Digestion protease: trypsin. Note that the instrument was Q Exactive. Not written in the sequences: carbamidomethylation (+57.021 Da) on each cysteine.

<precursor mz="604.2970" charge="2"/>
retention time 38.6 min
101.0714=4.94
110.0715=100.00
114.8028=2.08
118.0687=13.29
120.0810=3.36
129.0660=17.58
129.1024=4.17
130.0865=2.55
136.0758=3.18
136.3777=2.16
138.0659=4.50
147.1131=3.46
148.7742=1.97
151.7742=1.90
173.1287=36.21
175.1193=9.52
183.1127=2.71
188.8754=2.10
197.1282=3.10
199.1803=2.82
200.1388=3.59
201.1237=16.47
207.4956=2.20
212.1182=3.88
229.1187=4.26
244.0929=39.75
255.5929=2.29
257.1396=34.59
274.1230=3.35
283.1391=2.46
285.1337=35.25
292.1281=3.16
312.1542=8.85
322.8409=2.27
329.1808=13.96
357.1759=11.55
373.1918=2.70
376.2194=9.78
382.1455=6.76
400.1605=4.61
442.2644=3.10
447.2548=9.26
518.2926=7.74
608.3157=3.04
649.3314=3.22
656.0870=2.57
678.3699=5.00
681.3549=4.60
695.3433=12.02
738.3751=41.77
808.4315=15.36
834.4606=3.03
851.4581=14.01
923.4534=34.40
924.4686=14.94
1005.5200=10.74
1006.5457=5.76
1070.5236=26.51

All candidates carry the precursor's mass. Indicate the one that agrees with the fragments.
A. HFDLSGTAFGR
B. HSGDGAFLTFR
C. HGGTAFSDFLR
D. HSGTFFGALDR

It is A, HFDLSGTAFGR. How many b and y ions does each candidate match? 8 for A, 2 for B, 2 for C and 3 for D.

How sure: confident
Peak labels: imm. H = 110.0715 | imm. F = 120.0810 | internal LS-CO = 173.1287 | y1 = 175.1193 | internal LS-H2O = 183.1127 | internal LS = 201.1237 | internal DL = 229.1187 | a2 = 257.1396 | b2 = 285.1337 | b3-H2O = 382.1455 | b3 = 400.1605 | y6 = 608.3157 | y7 = 695.3433 | y8 = 808.4315 | y9 = 923.4534 | y10 = 1070.5236